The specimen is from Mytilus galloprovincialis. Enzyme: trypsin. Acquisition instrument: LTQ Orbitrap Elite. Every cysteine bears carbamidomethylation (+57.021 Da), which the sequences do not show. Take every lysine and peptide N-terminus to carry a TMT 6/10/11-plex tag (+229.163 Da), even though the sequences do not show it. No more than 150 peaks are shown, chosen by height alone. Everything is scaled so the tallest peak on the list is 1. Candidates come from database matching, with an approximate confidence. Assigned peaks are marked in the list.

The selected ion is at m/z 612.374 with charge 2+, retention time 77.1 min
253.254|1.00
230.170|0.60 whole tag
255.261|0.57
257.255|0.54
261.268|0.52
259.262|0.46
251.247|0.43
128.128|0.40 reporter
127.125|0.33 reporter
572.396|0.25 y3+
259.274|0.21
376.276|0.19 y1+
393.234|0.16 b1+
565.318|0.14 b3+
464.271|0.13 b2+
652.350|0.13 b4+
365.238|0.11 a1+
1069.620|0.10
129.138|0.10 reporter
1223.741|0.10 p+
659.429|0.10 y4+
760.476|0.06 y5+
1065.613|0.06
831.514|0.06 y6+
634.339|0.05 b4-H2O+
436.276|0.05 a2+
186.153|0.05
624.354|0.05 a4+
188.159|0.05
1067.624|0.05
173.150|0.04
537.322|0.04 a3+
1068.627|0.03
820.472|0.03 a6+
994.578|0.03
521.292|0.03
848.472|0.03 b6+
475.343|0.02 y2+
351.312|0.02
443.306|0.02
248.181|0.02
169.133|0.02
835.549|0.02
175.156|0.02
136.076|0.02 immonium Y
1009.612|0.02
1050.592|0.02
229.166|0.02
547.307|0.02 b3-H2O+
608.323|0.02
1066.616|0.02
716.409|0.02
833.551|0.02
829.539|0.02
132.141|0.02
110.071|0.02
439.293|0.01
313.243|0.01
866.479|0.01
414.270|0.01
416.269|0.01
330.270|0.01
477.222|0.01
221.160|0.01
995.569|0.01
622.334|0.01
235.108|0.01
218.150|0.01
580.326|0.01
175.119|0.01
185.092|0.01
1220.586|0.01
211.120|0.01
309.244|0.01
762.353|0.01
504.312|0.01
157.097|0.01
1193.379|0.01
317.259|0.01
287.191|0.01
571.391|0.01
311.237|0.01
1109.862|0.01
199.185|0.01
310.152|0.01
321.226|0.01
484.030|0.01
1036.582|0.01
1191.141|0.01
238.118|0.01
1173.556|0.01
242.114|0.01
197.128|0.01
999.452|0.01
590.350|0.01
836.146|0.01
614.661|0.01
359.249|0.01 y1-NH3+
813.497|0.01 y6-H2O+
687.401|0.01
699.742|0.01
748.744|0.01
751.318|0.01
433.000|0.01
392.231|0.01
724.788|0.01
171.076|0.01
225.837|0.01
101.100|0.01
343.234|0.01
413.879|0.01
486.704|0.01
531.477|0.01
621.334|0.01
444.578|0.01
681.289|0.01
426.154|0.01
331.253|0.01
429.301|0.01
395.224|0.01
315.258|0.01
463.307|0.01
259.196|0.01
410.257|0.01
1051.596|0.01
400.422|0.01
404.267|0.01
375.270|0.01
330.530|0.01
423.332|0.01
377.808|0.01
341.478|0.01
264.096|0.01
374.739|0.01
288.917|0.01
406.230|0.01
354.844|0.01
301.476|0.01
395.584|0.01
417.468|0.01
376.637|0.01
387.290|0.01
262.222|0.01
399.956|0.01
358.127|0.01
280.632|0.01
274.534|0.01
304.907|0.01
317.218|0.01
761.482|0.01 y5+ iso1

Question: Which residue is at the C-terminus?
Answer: Lysine, K.

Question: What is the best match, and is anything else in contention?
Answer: YATSPVK
ID confidence: 0.99

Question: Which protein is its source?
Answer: Protein transport protein Sec31A (MGAL_10B003759, A0A8B6DRZ8), residues 244 to 250.

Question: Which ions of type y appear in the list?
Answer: y1, y2, y3, y4, y5 and y6.

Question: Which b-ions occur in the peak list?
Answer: b1, b2, b3, b4 and b6.

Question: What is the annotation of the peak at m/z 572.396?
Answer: At m/z 572.396 the ion is y3+, which denotes the last 3 residues (PVK), charge 1+.